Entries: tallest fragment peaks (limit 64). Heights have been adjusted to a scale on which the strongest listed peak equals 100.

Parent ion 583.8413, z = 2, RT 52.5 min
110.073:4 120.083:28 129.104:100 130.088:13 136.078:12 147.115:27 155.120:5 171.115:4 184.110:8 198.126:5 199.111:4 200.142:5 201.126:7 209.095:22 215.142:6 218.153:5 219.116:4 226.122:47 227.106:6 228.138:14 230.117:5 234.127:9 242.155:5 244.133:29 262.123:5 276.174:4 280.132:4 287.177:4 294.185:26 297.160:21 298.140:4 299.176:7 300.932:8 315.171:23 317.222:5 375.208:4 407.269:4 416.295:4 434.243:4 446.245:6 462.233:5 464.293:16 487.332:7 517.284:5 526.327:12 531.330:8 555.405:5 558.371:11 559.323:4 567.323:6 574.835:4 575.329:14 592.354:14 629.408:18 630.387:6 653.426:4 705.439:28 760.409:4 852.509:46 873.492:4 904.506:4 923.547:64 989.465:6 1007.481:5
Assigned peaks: 147.115 y1; 294.185 y2; 407.269 y3; 464.293 y4; 592.354 y5; 705.439 y6; 852.509 y7; 923.547 y8; 526.327 y9++; 244.133 b2; 315.171 b3; 575.329 b5; 760.409 b7; 873.492 b8; 129.104 y1-H2O; 130.088 y1-NH3; 276.174 y2-H2O; 226.122 b2-H2O; 227.106 b2-NH3; 297.160 b3-H2O; 298.140 b3-NH3; 287.177 a3; 574.835 p-H2O++; 171.115 internal GI; 200.142 internal KA; 219.116 internal AF; 242.155 internal LQ; 299.176 internal LQG; 446.245 internal FLQG; 120.083 imm. F
Best candidate: DKAFLQGIFK - 99%
Molecular formula: C56H87N13O14 | Monoisotopic mass: 1165.6495 Da | Mass error: +15.8 ppm | Intensity explained: 71% | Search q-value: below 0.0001 | Protein: UDP-glucose 4-epimerase (galE, A0A5F0N5P3) | Taxon: Carnobacterium divergens | Observed mass: 1165.668 Da

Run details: Experimental condition: material: bacterial cells; medium: meat simulation medium; time: exponential growth phase. The proteins had been digested by trypsin. Instrument = Q Exactive HF-X; fragmentation = HCD.